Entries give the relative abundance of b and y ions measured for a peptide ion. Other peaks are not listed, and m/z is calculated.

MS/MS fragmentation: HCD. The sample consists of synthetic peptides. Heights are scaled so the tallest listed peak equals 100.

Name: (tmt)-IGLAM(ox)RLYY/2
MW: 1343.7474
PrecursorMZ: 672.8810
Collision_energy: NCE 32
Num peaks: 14
182.081 19 y1
343.254 100 b1
345.145 47 y2
400.276 30 b2
444.270 58 b6++
500.812 25 b7++
513.360 70 b3
582.344 58 b8++
584.397 96 b4
614.330 25 y4
731.432 13 b5
761.365 4 y5
832.402 13 y6
1002.508 75 y8

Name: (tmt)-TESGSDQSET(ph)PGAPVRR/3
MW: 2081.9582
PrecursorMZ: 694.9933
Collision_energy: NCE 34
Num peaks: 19
175.119 8 y1
264.174 12 y4++
299.693 5 y5++
328.204 1 y6++
331.220 2 y2
376.730 100 y7++
460.260 4 b2
527.341 3 y4
547.292 2 b3
604.314 2 b4
639.304 1 y11++
655.400 1 y6
691.346 3 b5
752.453 3 y7
806.373 18 b6
934.432 4 b7
954.931 1 b16++
1021.464 2 b8
1150.506 4 b9

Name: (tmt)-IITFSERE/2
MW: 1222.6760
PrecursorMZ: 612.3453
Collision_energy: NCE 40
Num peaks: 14
148.060 21 y1
304.162 54 y2
343.254 100 b1
433.204 11 y3
456.338 57 b2
520.236 11 y4
538.819 11 b7++
557.386 64 b3
667.305 12 y5
704.454 31 b4
768.352 26 y6
791.486 22 b5
881.436 48 y7
920.529 19 b6

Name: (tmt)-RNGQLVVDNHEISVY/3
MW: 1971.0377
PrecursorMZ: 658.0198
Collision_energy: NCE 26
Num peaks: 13
182.081 37 y1
281.150 16 y2
399.743 5 b5++
449.277 5 b6++
498.811 11 b7++
556.325 100 b8++
557.336 11 b3
613.346 100 b9++
681.876 58 b10++
746.397 63 b11++
802.939 21 b12++
846.455 11 b13++
895.989 5 b14++

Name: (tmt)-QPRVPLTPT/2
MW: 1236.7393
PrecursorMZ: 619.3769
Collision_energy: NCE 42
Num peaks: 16
120.066 3 y1
217.118 100 y2
318.166 9 y3
355.729 6 b4++
358.229 83 b1
404.256 17 b5++
455.282 3 b2
460.798 23 b6++
511.321 9 b7++
528.303 8 y5
611.383 18 b3
710.451 7 b4
807.504 5 b5
880.525 32 y8
920.588 9 b6
1021.636 16 b7

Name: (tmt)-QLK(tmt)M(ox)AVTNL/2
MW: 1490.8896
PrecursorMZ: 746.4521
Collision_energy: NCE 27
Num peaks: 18
246.145 6 y2
347.193 10 y3
358.229 21 b1
446.261 1 y4
471.313 10 b2
488.307 8 b4++
523.825 18 b5++
573.359 100 b6++
623.883 61 b7++
664.333 1 y6
680.905 66 b8++
828.571 5 b3
975.606 2 b4
1021.591 3 y7
1046.643 2 b5
1134.675 3 y8
1145.712 5 b6
1246.759 2 b7